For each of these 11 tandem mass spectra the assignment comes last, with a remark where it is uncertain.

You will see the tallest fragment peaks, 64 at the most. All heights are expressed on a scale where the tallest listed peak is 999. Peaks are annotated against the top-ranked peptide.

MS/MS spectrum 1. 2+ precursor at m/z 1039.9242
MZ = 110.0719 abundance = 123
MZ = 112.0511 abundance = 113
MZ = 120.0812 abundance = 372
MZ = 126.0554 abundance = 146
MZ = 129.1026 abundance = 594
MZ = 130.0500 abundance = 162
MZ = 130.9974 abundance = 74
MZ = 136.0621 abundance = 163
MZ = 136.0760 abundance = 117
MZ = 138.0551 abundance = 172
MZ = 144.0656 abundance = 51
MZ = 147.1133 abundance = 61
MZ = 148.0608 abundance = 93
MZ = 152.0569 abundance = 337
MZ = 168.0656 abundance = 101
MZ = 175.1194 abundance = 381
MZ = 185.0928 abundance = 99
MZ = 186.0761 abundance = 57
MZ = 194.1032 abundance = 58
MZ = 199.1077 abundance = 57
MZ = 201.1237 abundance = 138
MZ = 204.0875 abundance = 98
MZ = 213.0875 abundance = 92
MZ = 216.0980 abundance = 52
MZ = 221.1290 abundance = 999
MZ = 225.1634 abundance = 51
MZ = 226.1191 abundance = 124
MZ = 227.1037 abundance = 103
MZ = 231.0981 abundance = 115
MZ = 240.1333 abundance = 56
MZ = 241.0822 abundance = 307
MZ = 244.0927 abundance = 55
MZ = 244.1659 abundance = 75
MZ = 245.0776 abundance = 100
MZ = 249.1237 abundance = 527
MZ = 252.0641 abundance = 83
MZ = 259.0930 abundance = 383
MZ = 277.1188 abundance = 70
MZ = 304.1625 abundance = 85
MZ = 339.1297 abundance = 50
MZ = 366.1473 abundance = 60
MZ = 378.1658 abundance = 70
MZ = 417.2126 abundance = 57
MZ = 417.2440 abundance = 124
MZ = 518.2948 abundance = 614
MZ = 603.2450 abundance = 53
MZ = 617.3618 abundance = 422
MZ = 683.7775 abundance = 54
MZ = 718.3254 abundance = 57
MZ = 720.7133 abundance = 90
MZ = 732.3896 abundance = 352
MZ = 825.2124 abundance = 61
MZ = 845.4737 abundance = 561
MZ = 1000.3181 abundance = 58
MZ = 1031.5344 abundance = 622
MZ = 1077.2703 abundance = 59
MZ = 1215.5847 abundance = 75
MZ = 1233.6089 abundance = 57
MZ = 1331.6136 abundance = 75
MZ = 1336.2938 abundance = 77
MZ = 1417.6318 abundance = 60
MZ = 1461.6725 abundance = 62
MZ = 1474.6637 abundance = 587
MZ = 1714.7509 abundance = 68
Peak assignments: 175.1194 is y1 +R, 304.1625 is y2 +E, 417.2440 is y3 +I, 518.2948 is y4 +T, 617.3618 is y5 +V, 732.3896 is y6 +D, 845.4737 is y7 +I, 1031.5344 is y9 +GE, 249.1237 is b2 +TF, 378.1658 is b3 +E, 1215.5847 is y11-H3PO4, 1474.6637 is y14-H3PO4, 221.1290 is a2, 201.1237 is int VT, 231.0981 is int EE-CO, 241.0822 is int EE-H2O, 259.0930 is int EE, 277.1188 is int FE, 120.0812 is imm. F
Call: TFEEGSDS[+79.9663]DGEIDVTIER [0.55]; else TFEEGS[+79.9663]DSDGEIDVTIER [0.45]
Positional isomers that this scan does not fully resolve.

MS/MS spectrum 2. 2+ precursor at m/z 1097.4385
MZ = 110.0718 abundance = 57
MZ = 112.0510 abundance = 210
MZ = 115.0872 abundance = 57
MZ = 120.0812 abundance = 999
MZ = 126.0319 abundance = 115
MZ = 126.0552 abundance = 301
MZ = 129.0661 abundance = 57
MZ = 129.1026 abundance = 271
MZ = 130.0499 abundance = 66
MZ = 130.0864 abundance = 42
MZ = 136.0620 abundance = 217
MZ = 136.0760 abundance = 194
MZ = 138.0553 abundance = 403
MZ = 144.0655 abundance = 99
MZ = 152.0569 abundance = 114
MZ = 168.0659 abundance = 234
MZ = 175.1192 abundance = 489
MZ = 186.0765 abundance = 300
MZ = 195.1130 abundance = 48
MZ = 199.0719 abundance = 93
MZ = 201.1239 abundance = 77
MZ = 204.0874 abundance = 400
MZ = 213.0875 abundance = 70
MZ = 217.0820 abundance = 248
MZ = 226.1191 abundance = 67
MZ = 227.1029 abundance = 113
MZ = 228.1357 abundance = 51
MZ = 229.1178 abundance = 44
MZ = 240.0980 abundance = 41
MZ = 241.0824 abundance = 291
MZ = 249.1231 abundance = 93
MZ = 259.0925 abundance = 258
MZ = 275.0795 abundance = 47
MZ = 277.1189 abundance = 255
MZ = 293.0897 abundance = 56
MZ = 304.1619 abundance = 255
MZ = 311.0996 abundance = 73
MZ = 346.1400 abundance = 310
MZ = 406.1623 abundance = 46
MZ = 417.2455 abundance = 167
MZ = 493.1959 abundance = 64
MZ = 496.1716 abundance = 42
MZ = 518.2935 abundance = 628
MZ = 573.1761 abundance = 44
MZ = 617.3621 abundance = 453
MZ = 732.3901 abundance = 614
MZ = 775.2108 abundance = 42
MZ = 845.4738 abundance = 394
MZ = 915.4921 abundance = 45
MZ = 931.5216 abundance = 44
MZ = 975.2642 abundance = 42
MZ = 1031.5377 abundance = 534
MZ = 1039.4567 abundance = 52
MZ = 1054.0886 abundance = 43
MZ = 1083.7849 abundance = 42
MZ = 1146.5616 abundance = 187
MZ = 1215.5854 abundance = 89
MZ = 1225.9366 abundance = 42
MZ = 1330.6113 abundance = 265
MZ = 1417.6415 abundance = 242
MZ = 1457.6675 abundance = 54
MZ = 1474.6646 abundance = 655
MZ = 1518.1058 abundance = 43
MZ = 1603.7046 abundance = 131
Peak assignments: 175.1192 is y1 +R, 304.1619 is y2 +E, 417.2455 is y3 +I, 518.2935 is y4 +T, 617.3621 is y5 +V, 732.3901 is y6 +D, 845.4738 is y7 +I, 1031.5377 is y9 +GE, 1146.5616 is y10 +D, 217.0820 is b2 +DT, 493.1959 is b4 +FE, 1215.5854 is y11-H3PO4, 1330.6113 is y12-H3PO4, 1417.6415 is y13-H3PO4, 1474.6646 is y14-H3PO4, 1603.7046 is y15-H3PO4, 199.0719 is b2-H2O, 346.1400 is b3-H2O, 201.1239 is int VT, 229.1178 is int ID, 241.0824 is int EE-H2O, 249.1231 is int TF, 259.0925 is int EE, 277.1189 is int FE, 406.1623 is int FEE, 120.0812 is imm. F
Call: DTFEEGSDS[+79.9663]DGEIDVTIER [0.95]
Bonds covered: 11 of 18

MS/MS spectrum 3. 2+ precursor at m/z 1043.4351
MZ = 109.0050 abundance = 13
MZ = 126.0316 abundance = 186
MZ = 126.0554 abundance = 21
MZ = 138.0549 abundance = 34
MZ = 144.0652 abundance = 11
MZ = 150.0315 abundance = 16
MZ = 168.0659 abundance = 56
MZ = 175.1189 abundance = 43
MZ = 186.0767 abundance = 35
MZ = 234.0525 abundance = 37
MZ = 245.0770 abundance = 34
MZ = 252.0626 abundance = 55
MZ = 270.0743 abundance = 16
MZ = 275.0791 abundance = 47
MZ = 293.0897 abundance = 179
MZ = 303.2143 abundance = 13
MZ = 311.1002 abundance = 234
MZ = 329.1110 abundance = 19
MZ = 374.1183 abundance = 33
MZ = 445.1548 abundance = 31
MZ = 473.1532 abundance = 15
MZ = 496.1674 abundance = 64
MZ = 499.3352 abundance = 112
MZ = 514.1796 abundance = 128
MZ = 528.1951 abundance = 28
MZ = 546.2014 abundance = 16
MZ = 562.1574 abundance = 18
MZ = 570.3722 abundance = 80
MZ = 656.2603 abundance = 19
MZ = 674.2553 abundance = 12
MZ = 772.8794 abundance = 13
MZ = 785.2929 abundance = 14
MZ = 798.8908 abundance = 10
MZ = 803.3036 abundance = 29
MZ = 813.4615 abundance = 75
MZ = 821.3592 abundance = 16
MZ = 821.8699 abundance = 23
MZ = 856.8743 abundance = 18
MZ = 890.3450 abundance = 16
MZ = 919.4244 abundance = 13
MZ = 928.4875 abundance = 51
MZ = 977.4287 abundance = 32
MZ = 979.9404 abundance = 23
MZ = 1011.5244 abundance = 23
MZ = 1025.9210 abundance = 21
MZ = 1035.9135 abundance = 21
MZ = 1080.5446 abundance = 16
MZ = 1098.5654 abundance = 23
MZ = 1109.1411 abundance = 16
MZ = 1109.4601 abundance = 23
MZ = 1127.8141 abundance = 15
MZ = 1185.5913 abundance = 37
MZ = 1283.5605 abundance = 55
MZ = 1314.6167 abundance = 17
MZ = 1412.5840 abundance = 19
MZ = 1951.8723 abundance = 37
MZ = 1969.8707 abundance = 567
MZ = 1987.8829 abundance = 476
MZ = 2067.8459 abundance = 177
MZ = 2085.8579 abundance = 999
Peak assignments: 175.1189 is y1 +R, 303.2143 is y2 +K, 499.3352 is y4 +PV, 570.3722 is y5 +A, 813.4615 is y7 +NE, 928.4875 is y8 +D, 1283.5605 is y11 +SST[+79.9663], 1412.5840 is y12 +E, 821.3592 is y14++ +TQ, 856.8743 is y15++ +A, 245.0770 is b2 +DE, 374.1183 is b3 +E, 445.1548 is b4 +A, 546.2014 is b5 +T, 674.2553 is b6 +Q, 803.3036 is b7 +E, 890.3450 is b8 +S, 1011.5244 is y9-H3PO4, 1098.5654 is y10-H3PO4, 1185.5913 is y11-H3PO4, 1314.6167 is y12-H3PO4, 528.1951 is b5-H2O, 656.2603 is b6-H2O, 785.2929 is b7-H2O, 2085.8579 is p
Call: DEEATQESST[+79.9663]DNEAPVKR [0.60]; else DEEATQESS[+79.9663]TDNEAPVKR [0.35]
Positional isomers that this scan does not fully resolve.

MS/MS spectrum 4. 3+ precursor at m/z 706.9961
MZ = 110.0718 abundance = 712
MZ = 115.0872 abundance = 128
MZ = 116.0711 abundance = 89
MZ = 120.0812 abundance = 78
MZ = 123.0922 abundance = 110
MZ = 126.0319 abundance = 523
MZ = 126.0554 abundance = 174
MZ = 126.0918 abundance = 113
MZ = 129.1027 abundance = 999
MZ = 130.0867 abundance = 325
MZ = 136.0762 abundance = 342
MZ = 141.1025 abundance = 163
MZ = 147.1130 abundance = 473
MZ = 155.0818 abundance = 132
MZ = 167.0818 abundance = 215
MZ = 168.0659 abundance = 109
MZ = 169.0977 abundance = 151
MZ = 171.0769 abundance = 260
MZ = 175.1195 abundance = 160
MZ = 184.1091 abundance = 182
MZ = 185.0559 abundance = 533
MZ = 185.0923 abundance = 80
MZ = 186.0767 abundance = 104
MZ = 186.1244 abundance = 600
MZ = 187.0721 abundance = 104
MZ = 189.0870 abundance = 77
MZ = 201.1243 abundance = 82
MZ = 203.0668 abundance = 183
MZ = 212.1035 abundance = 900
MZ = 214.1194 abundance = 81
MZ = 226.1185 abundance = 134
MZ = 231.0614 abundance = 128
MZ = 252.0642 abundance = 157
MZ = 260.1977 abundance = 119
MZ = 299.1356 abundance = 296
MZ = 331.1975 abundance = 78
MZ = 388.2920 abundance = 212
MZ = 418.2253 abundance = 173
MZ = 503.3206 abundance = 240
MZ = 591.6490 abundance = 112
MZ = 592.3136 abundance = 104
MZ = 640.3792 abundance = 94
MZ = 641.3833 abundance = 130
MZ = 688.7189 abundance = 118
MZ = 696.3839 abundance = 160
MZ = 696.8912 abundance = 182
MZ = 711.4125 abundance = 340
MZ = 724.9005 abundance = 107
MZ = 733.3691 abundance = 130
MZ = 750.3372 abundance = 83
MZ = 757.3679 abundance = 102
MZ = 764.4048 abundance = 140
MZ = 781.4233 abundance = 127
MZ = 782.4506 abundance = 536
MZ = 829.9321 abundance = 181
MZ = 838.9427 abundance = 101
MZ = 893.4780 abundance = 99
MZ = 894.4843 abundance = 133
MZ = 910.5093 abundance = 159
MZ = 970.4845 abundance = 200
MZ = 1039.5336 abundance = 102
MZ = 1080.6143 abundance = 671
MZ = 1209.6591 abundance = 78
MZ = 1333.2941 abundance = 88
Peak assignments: 147.1130 is y1 +K, 260.1977 is y2 +I, 388.2920 is y3 +K, 503.3206 is y4 +D, 640.3792 is y5 +H, 711.4125 is y6 +A, 782.4506 is y7 +A, 910.5093 is y8 +Q, 1080.6143 is y10 +GL, 1209.6591 is y11 +E, 231.0614 is b2 +DD, 129.1027 is y1-H2O, 130.0867 is y1-NH3, 893.4780 is y8-NH3, 696.3839 is y13-H3PO4++, 203.0668 is a2, 299.1356 is int PNS, 110.0718 is imm. H, 696.8912 is y13-H3PO4++ isotope
Call: DDPNSTS[+79.9663]LEGLQAAHDKIK [0.90]; else DDPNS[+79.9663]TSLEGLQAAHDKIK [0.05]
Positional isomers that this scan does not fully resolve.
Bonds covered: 11 of 18

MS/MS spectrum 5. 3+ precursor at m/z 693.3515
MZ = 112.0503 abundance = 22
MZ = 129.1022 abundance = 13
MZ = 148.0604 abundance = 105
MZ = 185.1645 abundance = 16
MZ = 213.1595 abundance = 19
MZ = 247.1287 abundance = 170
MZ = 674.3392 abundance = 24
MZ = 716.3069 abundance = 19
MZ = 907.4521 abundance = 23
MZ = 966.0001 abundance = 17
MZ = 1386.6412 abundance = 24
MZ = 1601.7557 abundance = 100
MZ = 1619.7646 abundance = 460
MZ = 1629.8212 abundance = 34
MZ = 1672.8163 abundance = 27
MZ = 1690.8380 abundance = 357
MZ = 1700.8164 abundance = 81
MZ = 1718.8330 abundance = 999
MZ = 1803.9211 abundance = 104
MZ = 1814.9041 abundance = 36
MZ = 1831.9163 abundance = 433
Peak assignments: 148.0604 is y1 +E, 247.1287 is y2 +V, 716.3069 is b6, 1619.7646 is b14, 1718.8330 is b15 +V, 1831.9163 is b16 +I, 966.0001 is b17++ +V, 1601.7557 is b14-H2O, 1700.8164 is b15-H2O, 1814.9041 is b16-NH3, 907.4521 is b16-H2O++, 1690.8380 is a15, 1803.9211 is a16, 185.1645 is int VI-CO, 213.1595 is int VI
Call: DDKIEDHIITHTSNVIVE [0.90]
Bonds covered: 5 of 17

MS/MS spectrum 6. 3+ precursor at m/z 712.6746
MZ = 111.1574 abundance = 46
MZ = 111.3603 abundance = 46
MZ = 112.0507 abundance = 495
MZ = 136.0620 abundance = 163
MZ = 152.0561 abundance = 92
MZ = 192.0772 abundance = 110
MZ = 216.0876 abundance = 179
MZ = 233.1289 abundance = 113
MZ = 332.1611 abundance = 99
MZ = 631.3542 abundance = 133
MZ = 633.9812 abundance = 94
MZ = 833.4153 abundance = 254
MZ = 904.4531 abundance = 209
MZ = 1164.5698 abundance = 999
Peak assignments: 631.3542 is y5, 833.4153 is y7 +SD, 904.4531 is y8 +A, 1164.5698 is y10 +PY, 332.1611 is int PYA
Call: N[+0.9840]GEELLESVPYASDTIQNR [0.60]; else something unlisted [0.40]

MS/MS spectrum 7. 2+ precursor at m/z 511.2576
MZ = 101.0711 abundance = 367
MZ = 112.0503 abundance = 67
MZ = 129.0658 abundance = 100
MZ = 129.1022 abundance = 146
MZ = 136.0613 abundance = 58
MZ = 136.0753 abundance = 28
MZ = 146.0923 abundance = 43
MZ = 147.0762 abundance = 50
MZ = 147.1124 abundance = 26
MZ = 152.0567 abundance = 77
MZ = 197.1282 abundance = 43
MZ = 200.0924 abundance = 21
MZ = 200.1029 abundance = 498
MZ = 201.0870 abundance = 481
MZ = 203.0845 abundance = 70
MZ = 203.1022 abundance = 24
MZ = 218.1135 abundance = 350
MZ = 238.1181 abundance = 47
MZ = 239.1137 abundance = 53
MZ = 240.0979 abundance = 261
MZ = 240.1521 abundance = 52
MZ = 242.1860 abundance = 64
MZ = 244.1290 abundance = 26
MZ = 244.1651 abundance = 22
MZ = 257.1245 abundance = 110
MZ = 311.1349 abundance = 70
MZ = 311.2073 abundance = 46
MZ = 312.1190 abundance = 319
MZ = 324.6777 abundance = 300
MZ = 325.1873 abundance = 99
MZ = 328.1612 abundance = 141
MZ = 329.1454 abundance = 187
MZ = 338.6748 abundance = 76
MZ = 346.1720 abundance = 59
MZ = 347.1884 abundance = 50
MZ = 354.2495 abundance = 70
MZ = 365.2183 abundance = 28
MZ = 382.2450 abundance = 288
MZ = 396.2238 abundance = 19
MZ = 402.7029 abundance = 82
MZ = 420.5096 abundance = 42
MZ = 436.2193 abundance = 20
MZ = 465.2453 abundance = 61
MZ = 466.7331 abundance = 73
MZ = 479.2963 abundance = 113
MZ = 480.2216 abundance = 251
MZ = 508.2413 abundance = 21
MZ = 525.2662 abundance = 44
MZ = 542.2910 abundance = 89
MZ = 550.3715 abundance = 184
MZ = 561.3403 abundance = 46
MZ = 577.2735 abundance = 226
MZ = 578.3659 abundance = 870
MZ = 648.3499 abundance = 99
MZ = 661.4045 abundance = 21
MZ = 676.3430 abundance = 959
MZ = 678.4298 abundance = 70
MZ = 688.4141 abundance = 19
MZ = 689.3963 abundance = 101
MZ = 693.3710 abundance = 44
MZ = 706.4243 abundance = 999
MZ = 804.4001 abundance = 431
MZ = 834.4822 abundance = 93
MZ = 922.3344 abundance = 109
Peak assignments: 218.1135 is y2 +QA, 346.1720 is y3 +Q, 542.2910 is y5 +PV, 242.1860 is b2 +KI, 480.2216 is b4 +S[+79.9663]A, 577.2735 is b5 +P, 676.3430 is b6 +V, 338.6748 is b6++, 804.4001 is b7 +Q, 402.7029 is b7++, 466.7331 is b8++ +Q, 200.1029 is y2-H2O, 201.0870 is y2-NH3, 328.1612 is y3-H2O, 329.1454 is y3-NH3, 525.2662 is y5-NH3, 311.2073 is b3-H3PO4, 382.2450 is b4-H3PO4, 479.2963 is b5-H3PO4, 240.1521 is b5-H3PO4++, 578.3659 is b6-H3PO4, 706.4243 is b7-H3PO4, 834.4822 is b8-H3PO4, 648.3499 is a6, 197.1282 is int PV, 257.1245 is int QQ, 325.1873 is int PVQ, 396.2238 is int APVQ, 101.0711 is imm. Q
Call: KIS[+79.9663]APVQQA [0.99]
Bonds covered: 6 of 8 | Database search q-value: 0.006

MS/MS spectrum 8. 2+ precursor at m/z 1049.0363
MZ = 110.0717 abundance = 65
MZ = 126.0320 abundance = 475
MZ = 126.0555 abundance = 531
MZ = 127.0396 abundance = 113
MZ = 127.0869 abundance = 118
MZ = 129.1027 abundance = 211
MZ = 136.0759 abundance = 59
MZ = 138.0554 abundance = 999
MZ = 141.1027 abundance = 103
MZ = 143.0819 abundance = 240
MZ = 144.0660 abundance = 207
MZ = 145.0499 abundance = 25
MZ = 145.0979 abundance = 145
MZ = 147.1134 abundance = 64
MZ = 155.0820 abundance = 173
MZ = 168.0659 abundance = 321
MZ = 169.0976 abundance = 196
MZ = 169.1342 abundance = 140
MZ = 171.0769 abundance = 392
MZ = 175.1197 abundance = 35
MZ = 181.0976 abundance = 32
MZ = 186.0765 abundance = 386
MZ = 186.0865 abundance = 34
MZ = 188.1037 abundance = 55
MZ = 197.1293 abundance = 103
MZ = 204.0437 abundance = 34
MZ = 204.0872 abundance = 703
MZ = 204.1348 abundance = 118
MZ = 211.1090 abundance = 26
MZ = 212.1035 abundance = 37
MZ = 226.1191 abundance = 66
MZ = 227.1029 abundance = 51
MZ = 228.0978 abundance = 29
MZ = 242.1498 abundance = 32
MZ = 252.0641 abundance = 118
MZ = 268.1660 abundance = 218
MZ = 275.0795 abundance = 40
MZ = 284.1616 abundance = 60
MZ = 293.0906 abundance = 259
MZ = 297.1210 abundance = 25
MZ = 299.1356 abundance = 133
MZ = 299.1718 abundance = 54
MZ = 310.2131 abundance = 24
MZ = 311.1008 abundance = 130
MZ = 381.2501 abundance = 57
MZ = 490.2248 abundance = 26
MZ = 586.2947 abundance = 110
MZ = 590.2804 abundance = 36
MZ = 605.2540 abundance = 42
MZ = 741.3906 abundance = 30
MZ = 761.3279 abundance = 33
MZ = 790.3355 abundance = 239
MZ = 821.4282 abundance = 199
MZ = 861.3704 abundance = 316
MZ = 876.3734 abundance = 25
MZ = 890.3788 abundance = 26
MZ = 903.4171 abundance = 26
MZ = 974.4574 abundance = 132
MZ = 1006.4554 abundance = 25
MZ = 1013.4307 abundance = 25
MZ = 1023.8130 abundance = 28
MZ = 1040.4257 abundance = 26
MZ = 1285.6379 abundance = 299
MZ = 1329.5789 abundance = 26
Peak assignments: 147.1134 is y1 +K, 204.1348 is y2 +G, 490.2248 is y5 +GND, 605.2540 is y6 +D, 790.3355 is y8 +GQ, 861.3704 is y9 +A, 974.4574 is y10 +I, 1285.6379 is y13 +PTL, 169.0976 is b2 +AP, 268.1660 is b3 +V, 381.2501 is b4 +L, 129.1027 is y1-H2O, 141.1027 is a2, 242.1498 is int IAG, 310.2131 is int PVL
Call: APVLSQTNPTLIAGQDGNDGK isolated at M+1 [0.99]
Bonds covered: 11 of 20

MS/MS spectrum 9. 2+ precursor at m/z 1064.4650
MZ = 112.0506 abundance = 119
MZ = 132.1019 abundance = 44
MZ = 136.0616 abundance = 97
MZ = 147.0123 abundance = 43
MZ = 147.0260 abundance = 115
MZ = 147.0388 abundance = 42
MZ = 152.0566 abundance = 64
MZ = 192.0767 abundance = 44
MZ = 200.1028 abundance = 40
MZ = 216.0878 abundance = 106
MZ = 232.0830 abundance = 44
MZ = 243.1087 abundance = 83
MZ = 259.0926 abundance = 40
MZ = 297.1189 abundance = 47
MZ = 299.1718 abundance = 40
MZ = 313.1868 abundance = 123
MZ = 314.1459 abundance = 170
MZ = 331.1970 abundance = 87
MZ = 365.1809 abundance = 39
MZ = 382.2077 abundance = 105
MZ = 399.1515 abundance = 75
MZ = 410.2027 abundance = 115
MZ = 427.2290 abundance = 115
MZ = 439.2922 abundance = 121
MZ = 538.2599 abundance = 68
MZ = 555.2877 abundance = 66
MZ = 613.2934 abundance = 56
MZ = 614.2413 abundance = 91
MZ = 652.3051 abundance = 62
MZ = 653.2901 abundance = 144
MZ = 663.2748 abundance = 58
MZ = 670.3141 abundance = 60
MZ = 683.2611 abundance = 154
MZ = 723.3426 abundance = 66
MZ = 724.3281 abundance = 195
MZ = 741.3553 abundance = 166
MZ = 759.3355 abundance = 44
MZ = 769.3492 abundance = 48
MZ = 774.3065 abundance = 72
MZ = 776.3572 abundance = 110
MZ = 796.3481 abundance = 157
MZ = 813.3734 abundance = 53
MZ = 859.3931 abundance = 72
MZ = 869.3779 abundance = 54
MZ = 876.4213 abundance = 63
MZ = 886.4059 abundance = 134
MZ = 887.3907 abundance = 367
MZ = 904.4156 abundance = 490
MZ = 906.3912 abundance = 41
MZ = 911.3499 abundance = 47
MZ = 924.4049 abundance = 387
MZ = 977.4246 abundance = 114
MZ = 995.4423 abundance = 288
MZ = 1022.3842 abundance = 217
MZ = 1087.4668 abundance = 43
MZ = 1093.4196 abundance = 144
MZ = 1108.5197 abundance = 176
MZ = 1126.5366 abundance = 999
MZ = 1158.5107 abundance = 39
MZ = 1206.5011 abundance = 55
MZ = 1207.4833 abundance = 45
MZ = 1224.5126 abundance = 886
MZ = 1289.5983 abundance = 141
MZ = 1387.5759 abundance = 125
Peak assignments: 132.1019 is y1 +L, 331.1970 is y3 +QA, 1224.5126 is y11, 1387.5759 is y12 +Y, 243.1087 is b2 +QN, 314.1459 is b3 +A, 427.2290 is b4 +L, 555.2877 is b5 +Q, 670.3141 is b6 +D, 741.3553 is b7 +A, 904.4156 is b8 +Y, 313.1868 is y3-H2O, 1126.5366 is y11-H3PO4, 1206.5011 is y11-H2O, 1207.4833 is y11-NH3, 1289.5983 is y12-H3PO4, 297.1189 is b3-NH3, 410.2027 is b4-NH3, 538.2599 is b5-NH3, 652.3051 is b6-H2O, 653.2901 is b6-NH3, 723.3426 is b7-H2O, 724.3281 is b7-NH3, 886.4059 is b8-H2O, 887.3907 is b8-NH3, 876.4213 is a8, 200.1028 is int QA, 299.1718 is int NAL, 399.1515 is int PEGD, 614.2413 is int PEGDSQ
Call: QNALQDAYPEGDSQS[+79.9663]LQAL [0.60]; else QNALQDAYPEGDS[+79.9663]QSLQAL [0.35]
Positional isomers that this scan does not fully resolve.

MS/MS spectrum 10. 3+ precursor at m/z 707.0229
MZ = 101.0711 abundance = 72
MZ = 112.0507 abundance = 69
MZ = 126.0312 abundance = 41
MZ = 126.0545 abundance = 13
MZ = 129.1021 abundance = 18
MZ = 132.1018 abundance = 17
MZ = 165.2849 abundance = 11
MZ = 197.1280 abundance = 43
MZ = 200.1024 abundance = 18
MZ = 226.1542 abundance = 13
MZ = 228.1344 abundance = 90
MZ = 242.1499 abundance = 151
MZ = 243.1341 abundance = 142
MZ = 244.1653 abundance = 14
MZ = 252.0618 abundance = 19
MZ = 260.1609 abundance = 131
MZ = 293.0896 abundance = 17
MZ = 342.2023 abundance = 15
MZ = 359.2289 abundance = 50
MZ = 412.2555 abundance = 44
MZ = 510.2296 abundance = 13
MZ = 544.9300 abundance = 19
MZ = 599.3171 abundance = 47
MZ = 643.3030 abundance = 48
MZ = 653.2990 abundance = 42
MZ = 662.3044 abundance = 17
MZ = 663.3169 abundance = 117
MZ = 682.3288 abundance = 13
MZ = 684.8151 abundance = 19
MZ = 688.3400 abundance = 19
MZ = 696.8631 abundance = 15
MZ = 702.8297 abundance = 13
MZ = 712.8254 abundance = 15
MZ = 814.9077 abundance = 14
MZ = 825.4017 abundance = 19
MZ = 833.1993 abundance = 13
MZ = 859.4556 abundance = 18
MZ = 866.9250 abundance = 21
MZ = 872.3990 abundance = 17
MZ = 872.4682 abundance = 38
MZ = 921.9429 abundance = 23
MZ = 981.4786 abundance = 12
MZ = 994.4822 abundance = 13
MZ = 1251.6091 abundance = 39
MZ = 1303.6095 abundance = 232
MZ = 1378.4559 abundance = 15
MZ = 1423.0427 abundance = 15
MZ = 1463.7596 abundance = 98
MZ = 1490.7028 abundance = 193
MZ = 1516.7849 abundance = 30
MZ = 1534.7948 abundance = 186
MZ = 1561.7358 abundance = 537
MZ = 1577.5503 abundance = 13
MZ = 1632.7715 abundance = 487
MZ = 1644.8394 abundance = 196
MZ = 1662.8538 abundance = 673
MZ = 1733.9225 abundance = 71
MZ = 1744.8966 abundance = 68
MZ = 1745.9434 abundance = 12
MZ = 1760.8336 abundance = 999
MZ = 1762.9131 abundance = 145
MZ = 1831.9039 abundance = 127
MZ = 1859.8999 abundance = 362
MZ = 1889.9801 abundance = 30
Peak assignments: 132.1018 is y1 +L, 260.1609 is y2 +Q, 359.2289 is y3 +V, 510.2296 is b4, 688.3400 is b12++, 1490.7028 is b13 +D, 1561.7358 is b14 +A, 1632.7715 is b15 +A, 1760.8336 is b16 +Q, 1859.8999 is b17 +V, 994.4822 is b18++ +Q, 242.1499 is y2-H2O, 243.1341 is y2-NH3, 342.2023 is y3-NH3, 412.2555 is b4-H3PO4, 696.8631 is b13-H3PO4++, 1463.7596 is b14-H3PO4, 1534.7948 is b15-H3PO4, 1662.8538 is b16-H3PO4, 872.3990 is b16-NH3++, 921.9429 is b17-NH3++, 1889.9801 is b18-H3PO4, 1831.9039 is a17, 197.1280 is int PV, 200.1024 is int AQ, 228.1344 is int QV, 101.0711 is imm. Q
Call: KIST[+79.9663]PSNNTRPVDAAQVQL [0.40]; else KIS[+79.9663]TPSNNTRPVDAAQVQL [0.40]; else KISTPSNNT[+79.9663]RPVDAAQVQL [0.05]; else something unlisted [0.15]
Positional isomers that this scan does not fully resolve.

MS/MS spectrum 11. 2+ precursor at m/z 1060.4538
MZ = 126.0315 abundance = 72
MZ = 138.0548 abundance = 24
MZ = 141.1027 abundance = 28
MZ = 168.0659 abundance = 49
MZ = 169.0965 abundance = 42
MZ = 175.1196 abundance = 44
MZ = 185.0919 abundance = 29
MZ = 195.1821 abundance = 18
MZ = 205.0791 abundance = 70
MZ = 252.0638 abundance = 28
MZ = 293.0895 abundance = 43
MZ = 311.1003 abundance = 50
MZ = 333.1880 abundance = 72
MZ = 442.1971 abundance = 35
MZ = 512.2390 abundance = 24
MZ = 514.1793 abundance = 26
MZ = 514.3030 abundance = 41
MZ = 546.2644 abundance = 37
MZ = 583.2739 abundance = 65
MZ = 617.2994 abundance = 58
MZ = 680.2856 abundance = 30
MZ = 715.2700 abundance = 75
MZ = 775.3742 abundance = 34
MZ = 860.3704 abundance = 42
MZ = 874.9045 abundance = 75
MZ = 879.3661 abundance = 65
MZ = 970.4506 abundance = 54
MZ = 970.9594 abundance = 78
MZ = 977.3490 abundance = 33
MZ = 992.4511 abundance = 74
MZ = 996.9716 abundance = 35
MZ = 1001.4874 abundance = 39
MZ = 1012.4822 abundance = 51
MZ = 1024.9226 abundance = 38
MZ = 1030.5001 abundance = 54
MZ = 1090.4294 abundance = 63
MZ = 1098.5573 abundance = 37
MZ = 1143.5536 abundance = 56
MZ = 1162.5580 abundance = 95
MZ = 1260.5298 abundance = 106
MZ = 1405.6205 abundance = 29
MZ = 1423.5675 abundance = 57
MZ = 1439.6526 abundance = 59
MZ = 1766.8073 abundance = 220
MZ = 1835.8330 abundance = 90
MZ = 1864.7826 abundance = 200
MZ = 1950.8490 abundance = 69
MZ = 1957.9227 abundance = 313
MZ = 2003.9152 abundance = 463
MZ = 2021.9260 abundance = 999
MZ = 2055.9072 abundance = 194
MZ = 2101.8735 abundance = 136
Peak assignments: 175.1196 is y1 +R, 333.1880 is y3 +GT, 715.2700 is y7, 977.3490 is y9 +M[+15.9949]D, 1090.4294 is y10 +I, 1260.5298 is y12 +GI, 1423.5675 is y13 +Y, 1864.7826 is y17, 1024.9226 is y19++ +PS, 169.0965 is b2 +AP, 583.2739 is b6, 860.3704 is b8 +NY, 1030.5001 is b10 +GI, 1143.5536 is b11 +I, 1405.6205 is b13 +M[+15.9949]D, 546.2644 is y6-H3PO4, 617.2994 is y7-H3PO4, 879.3661 is y9-H3PO4, 992.4511 is y10-H3PO4, 1162.5580 is y12-H3PO4, 1439.6526 is y14-H3PO4, 1766.8073 is y17-H3PO4, 1950.8490 is y19-H3PO4, 680.2856 is b7-NH3, 1012.4822 is b10-H2O, 141.1027 is a2, 512.2390 is int PSPTE
Call: APSPTENYGIIM[+15.9949]DAGSS[+79.9663]GTR [0.60]; else APSPTENYGIIM[+15.9949]DAGS[+79.9663]SGTR [0.35]
Positional isomers that this scan does not fully resolve.

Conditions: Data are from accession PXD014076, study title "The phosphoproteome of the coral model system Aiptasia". The sample is from Exaiptasia diaphana. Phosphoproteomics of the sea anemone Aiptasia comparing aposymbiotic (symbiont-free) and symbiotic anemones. The protein sample was treated with trypsin for digestion. The peak lists were processed by MaxQuant, which moves fragments of known charge to their 1+ m/z.